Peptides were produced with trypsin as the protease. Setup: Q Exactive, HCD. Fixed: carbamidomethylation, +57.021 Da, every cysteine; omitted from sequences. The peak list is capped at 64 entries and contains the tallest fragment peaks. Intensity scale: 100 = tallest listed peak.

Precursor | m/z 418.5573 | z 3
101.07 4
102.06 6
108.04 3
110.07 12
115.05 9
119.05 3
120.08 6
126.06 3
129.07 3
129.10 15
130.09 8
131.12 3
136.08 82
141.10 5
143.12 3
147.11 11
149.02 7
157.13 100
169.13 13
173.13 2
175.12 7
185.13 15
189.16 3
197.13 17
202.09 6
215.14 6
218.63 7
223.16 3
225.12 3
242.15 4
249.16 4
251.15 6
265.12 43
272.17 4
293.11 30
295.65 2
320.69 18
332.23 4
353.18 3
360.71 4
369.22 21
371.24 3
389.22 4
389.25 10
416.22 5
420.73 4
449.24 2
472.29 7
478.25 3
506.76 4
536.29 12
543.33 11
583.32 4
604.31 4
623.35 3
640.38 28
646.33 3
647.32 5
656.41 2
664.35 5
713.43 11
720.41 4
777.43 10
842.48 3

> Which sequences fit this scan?
#1 AIYELQM[Oxidation]K[GG]K	0.99

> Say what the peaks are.
147.11: y1; 389.25: y2; 536.29: y3; 664.35: y4; 777.43: y5; 389.22: y5^2; 185.13: b2; 129.10: y1-18; 130.09: y1-17; 371.24: y2-18; 472.29: y3-64; 646.33: y4-18; 647.32: y4-17; 713.43: y5-64; 842.48: y6-64; 157.13: a2; 101.07: Imm-Q; 102.06: Imm-E; 136.08: Imm-Y

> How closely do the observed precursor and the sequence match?
Computed m/z 418.5568, giving +1.2 ppm error.